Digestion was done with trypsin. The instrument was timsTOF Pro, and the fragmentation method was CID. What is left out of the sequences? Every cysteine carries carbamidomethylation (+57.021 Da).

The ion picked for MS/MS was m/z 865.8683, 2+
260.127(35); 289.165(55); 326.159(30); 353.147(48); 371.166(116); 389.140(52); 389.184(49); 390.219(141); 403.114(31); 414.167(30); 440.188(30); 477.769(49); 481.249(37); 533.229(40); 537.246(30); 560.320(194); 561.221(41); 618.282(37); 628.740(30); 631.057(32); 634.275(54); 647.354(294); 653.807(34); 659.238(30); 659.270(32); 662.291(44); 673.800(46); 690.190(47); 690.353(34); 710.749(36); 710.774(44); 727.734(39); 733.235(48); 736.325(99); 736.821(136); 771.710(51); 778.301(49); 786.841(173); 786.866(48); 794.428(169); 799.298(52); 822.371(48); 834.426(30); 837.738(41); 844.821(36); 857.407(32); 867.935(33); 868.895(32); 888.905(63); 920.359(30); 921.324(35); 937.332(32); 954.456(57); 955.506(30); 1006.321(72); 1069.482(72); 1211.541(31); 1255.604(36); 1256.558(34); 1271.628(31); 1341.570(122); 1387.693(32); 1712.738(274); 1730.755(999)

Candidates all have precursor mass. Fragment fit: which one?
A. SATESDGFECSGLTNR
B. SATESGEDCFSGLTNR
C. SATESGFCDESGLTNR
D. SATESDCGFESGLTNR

Best fit: B
Count of matched b and y ions: 5 for A, 10 for B, 6 for C and 5 for D.

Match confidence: 0.99
Marked peaks:
  260.127 b3
  289.165 y2
  533.229 b6
  560.320 y5
  647.354 y6
  736.325 y13^2
  736.821 y13^2 iso1
  786.841 y14^2
  794.428 y7
  937.332 b9
  954.456 y8
  1069.482 y9
  1730.755 parent